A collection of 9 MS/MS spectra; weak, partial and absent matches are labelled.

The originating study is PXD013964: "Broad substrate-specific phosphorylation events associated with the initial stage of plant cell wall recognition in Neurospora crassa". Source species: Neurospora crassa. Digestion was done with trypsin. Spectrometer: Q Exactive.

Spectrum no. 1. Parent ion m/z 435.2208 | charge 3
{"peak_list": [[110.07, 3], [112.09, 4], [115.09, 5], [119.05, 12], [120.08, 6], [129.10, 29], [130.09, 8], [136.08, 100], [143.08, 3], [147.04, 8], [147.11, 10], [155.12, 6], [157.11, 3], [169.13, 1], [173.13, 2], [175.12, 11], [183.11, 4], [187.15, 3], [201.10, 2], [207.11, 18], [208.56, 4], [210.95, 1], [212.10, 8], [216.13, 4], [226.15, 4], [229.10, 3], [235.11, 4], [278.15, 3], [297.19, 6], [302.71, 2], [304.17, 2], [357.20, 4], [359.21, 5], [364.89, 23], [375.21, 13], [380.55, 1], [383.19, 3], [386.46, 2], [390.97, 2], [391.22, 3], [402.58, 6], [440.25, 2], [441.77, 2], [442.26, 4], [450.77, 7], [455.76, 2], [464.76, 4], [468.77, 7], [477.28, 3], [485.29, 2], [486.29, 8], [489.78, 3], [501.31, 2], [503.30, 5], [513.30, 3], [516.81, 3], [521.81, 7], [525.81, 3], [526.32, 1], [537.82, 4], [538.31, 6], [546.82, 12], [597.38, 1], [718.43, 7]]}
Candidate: YAAS[+79.9663]ISKKPMK
Posterior probability: 0.95
Mass error: -0.1 ppm
Source protein: 5-methyltetrahydropteroyltriglutamate--homocysteine S-methyltransferase (met-8, Q1K5P6)
Protein's organism: Neurospora crassa
Interpreted peaks: 115.09 internal-AA-CO, 129.10 y1-H2O+, 130.09 y1-NH3+, 136.08 imm Y, 143.08 internal-AA, 147.11 y1+, 201.10 internal-PM-CO, 207.11 a2+, 216.13 internal-SK, 226.15 internal-KP, 229.10 internal-PM, 235.11 b2+, 278.15 y2+, 357.20 y3-H2O+, 375.21 y3+, 450.77 y8-H3PO4++, 464.76 b9-H3PO4++, 485.29 y4-H2O+, 486.29 y9-H3PO4++, 503.30 y4+, 521.81 y10-H3PO4++, 718.43 y6+

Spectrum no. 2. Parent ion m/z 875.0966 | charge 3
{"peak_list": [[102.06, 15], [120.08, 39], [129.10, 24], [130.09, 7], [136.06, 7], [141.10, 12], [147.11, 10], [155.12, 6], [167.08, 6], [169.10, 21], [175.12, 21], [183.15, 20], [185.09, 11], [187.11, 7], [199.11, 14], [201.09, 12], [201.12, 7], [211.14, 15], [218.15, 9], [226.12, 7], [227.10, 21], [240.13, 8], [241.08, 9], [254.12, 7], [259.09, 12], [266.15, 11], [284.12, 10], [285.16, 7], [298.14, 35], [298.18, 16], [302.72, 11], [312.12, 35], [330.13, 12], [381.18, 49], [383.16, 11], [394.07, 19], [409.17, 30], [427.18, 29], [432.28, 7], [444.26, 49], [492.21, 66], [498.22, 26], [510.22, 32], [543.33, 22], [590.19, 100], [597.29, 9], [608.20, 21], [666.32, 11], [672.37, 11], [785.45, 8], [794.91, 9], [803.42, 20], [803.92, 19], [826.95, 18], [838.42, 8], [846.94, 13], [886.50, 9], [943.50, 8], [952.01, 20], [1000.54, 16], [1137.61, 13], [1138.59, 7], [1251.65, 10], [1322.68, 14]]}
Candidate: [-17.0265]-QDS[+79.9663]LTIPLSPSVANHNTIEVPATR
Posterior probability: 0.95
Mass error: -0.4 ppm
Source protein: HAD-superfamily hydrolase (cut-1, V5IM63)
Protein's organism: Neurospora crassa
Interpreted peaks: 102.06 imm E, 175.12 y1+, 285.16 internal-VAN, 298.18 internal-PLS, 394.07 b3+, 409.17 b4-H3PO4+, 444.26 y4+, 510.22 b5-H3PO4+, 543.33 y5+, 590.19 b5-H2O+, 608.20 b5+, 672.37 y6+, 785.45 y7+, 794.91 y15-NH3++, 803.42 y15++, 838.42 y16-NH3++, 846.94 y16++, 886.50 y8+, 943.50 y18-NH3++, 952.01 y18++, 1000.54 y9+, 1137.61 y10+, 1251.65 y11+, 1322.68 y12+

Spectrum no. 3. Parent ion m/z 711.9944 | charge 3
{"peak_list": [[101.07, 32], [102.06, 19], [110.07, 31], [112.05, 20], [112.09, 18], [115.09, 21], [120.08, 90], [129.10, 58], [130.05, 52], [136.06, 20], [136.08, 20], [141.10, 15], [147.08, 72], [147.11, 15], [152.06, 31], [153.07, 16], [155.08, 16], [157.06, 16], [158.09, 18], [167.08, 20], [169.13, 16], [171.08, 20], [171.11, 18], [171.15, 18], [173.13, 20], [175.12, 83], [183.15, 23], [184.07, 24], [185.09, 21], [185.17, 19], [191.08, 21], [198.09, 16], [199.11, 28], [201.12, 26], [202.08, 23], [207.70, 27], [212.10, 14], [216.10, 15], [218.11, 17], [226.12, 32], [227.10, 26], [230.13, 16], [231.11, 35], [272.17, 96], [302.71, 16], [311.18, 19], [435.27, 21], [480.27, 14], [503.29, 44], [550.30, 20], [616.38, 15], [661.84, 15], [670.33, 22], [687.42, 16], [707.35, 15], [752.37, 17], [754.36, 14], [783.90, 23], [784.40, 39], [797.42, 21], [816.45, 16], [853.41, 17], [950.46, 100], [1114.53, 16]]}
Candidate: RATGTTSQS[+79.9663]TLPTSDDLFR
Posterior probability: 0.30
Competing matches: RATGTTS[+79.9663]QSTLPTSDDLFR 0.15; RATGT[+79.9663]TSQSTLPTSDDLFR 0.15; RAT[+79.9663]GTTSQSTLPTSDDLFR 0.10
Interpreted peaks for the leading candidate: 101.07 imm Q, 112.09 imm R-NH3, 120.08 imm F, 158.09 y1-NH3+, 175.12 y1+, 311.18 b3-H2O+, 435.27 y3+, 550.30 y4+, 752.37 y6+, 853.41 y7+, 950.46 y8+

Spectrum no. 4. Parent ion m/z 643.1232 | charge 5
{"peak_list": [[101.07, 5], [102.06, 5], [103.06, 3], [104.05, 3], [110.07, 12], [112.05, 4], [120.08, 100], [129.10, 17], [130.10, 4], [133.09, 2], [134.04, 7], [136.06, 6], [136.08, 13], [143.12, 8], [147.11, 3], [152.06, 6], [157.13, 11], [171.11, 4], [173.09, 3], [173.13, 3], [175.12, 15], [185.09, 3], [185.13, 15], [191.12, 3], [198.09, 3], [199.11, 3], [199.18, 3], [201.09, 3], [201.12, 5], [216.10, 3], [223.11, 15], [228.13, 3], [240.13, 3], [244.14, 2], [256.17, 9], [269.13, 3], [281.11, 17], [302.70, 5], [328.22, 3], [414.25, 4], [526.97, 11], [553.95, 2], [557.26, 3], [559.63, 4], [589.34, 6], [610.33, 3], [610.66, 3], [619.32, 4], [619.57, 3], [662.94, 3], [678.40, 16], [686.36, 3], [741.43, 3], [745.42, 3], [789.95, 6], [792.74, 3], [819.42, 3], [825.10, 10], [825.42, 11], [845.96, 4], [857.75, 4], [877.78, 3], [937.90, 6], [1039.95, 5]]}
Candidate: LAAVQS[+79.9663]APGSGRPAHAAIAEERSSIDTLAER
Posterior probability: 0.20
Competing matches: LAAVQSAPGSGRPAHAAIAEERSS[+79.9663]IDTLAER 0.15; LAAVQSAPGSGRPAHAAIAEERS[+79.9663]SIDTLAER 0.15; LAAVQSAPGS[+79.9663]GRPAHAAIAEERSSIDTLAER 0.05
Interpreted peaks for the leading candidate: 101.07 imm Q, 102.06 imm E, 110.07 imm H, 157.13 a2+, 175.12 y1+, 185.13 b2+, 256.17 b3+, 589.34 y5+, 686.36 y6-H2O+

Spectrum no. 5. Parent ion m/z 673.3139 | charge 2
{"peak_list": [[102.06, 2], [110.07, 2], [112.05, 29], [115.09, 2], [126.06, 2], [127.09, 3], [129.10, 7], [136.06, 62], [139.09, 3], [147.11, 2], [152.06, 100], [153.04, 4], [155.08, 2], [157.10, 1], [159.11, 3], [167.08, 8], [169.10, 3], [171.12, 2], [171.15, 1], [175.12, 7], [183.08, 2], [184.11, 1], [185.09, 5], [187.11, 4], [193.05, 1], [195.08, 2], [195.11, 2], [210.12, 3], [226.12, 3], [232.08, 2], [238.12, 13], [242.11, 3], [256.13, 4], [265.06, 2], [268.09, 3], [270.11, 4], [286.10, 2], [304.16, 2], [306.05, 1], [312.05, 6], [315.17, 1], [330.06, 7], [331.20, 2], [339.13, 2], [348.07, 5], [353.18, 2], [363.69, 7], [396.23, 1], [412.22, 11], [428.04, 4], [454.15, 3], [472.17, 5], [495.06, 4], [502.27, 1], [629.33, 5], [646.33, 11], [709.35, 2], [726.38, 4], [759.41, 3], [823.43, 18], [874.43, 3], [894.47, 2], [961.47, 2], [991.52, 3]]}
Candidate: SVS[+79.9663]PAPPPVEER as its M+1 isotope
Posterior probability: 0.90
Interpreted peaks: 102.06 imm E, 159.11 a2+, 169.10 b2-H2O+, 175.12 y1+, 187.11 b2+, 256.13 b3-H3PO4+, 304.16 y2+, 353.18 b4-H3PO4+, 363.69 y6++, 412.22 y7++, 629.33 y5+, 709.35 y6-NH3+, 726.38 y6+, 823.43 y7+, 894.47 y8+, 991.52 y9+

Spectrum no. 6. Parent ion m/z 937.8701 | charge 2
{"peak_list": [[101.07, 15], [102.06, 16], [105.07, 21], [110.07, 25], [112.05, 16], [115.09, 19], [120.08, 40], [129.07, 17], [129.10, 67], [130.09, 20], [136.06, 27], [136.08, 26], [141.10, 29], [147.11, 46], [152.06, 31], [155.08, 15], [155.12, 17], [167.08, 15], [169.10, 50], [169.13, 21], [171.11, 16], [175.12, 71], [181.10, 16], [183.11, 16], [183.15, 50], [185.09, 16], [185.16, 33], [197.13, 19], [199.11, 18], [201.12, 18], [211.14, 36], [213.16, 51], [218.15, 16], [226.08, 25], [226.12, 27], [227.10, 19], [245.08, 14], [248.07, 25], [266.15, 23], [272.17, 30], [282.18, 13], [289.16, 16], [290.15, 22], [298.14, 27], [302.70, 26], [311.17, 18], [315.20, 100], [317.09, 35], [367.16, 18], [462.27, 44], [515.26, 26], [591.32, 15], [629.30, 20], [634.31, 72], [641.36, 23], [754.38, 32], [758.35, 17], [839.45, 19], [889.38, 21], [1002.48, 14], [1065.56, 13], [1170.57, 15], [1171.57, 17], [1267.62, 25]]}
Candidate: SC[+57.0215]S[+79.9663]LDS[+79.9663]PTLYEFPAK
Posterior probability: 0.90
Mass error: +0.5 ppm
Source protein: DUF7603 domain-containing protein (NCU02049, Q7SF29)
Protein's organism: Neurospora crassa
Interpreted peaks: 102.06 imm E, 120.08 imm F, 129.10 y1-H2O+, 130.09 y1-NH3+, 136.08 imm Y, 147.11 y1+, 201.12 y2-NH3+, 218.15 y2+, 248.07 b2+, 315.20 y3+, 317.09 b3-H3PO4+, 462.27 y4+, 591.32 y5+, 754.38 y6+, 1065.56 y9+

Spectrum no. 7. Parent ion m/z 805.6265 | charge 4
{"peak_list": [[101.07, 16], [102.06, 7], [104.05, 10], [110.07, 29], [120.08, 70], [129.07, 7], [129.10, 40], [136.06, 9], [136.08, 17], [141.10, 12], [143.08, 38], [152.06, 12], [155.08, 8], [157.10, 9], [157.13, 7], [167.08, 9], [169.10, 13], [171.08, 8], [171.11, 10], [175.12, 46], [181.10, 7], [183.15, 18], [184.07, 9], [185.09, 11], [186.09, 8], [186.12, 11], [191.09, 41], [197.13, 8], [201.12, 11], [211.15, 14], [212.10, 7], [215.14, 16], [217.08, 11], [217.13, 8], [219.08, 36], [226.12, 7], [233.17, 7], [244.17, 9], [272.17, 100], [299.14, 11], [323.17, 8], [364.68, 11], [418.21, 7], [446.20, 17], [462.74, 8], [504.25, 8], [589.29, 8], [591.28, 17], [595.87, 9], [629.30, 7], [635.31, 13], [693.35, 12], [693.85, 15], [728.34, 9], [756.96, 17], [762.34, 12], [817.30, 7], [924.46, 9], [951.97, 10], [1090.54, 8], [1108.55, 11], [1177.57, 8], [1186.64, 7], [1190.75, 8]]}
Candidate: SMLDPSNFILTPNGTGGNKS[+79.9663]PSPVHSGGGSAR
Posterior probability: 0.75
Competing matches: SMLDPSNFILTPNGTGGNKSPS[+79.9663]PVHSGGGSAR 0.10
Source protein: WH2 domain-containing protein (NCU03089, Q7SCZ7)
Protein's organism: Neurospora crassa
Interpreted peaks for the leading candidate: 104.05 imm M, 110.07 imm H, 120.08 imm F, 175.12 y1+, 191.09 a2+, 219.08 b2+, 299.14 internal-PSN, 364.68 y8++, 446.20 internal-PSNF, 462.74 y10++, 589.29 y13-H3PO4++, 591.28 y7+, 728.34 y8+, 924.46 y10+, 951.97 y21-H3PO4++, 1090.54 y12-H2O+, 1108.55 y12+, 1177.57 y13-H3PO4+

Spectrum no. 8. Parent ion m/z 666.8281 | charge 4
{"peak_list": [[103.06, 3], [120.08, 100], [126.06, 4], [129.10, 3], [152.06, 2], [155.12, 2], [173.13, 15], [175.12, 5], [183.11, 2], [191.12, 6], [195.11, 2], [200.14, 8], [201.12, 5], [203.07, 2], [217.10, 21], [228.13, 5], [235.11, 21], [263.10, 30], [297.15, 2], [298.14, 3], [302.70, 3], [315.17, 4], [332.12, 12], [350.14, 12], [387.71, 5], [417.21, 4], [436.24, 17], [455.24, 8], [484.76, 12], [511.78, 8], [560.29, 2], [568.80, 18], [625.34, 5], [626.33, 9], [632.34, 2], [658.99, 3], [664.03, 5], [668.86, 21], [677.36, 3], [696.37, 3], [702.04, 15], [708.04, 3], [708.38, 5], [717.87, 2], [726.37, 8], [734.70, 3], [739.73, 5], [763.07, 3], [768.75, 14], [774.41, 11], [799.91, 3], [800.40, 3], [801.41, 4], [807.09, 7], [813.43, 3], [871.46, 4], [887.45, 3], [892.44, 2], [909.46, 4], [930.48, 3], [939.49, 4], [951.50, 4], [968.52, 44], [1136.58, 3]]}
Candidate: FDSLNLSNAGS[+79.9663]RPRTPPPSSSALGR
Posterior probability: 0.50
Competing matches: FDSLNLS[+79.9663]NAGSRPRTPPPSSSALGR 0.25; FDSLNLSNAGSRPRT[+79.9663]PPPSSSALGR 0.10
Source protein: TBC1 domain family member 22A (NCU04241, Q7S7T4)
Protein's organism: Neurospora crassa
Interpreted peaks for the leading candidate: 120.08 imm F, 173.13 internal-SL-CO, 175.12 y1+, 183.11 internal-SL-H2O, 195.11 internal-PP, 200.14 internal-LN-CO, 201.12 internal-SL, 203.07 internal-DS, 228.13 internal-LN, 235.11 a2+, 263.10 b2+, 297.15 internal-SLN-H2O, 315.17 internal-SLN, 332.12 b3-H2O+, 350.14 b3+, 387.71 y8++, 436.24 y9++, 484.76 y10++, 658.99 y19+++, 677.36 y7+, 734.70 y21+++, 774.41 y8+, 799.91 b15-H3PO4++, 800.40 b15-H3PO4++ 13C, 801.41 y23+++, 871.46 y9+, 887.45 y17++, 951.50 y10-NH3+, 968.52 y10+

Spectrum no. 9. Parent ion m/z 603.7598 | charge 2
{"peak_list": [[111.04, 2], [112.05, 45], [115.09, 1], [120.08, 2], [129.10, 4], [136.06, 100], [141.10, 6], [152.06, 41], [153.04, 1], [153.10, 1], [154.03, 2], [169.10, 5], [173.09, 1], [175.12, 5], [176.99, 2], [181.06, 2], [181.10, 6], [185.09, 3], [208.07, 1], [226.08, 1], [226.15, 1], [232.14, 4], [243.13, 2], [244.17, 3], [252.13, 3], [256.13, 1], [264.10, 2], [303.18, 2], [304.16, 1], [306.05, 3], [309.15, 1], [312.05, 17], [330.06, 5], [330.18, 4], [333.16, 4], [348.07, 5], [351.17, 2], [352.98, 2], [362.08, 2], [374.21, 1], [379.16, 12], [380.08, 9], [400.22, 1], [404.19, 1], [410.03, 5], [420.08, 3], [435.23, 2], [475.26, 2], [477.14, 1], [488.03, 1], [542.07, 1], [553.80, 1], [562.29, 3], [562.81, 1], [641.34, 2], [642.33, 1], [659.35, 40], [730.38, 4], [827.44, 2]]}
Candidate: [-17.0265]-QST[+79.9663]PAPSTAAGR
Posterior probability: 0.50
Competing matches: [-17.0265]-QS[+79.9663]TPAPSTAAGR 0.50
Source protein: DNA polymerase epsilon subunit D (NCU03073, Q7SDT7)
Protein's organism: Neurospora crassa
Interpreted peaks for the leading candidate: 175.12 y1+, 181.06 b2-H2O+, 232.14 y2+, 256.13 internal-APS, 303.18 y3+, 330.18 y7++, 362.08 b3-H2O+, 374.21 y4+, 379.16 b4-H3PO4+, 380.08 b3+, 475.26 y5+, 477.14 b4+, 562.29 y6+, 641.34 y7-H2O+, 642.33 y7-NH3+, 659.35 y7+, 730.38 y8+, 827.44 y9+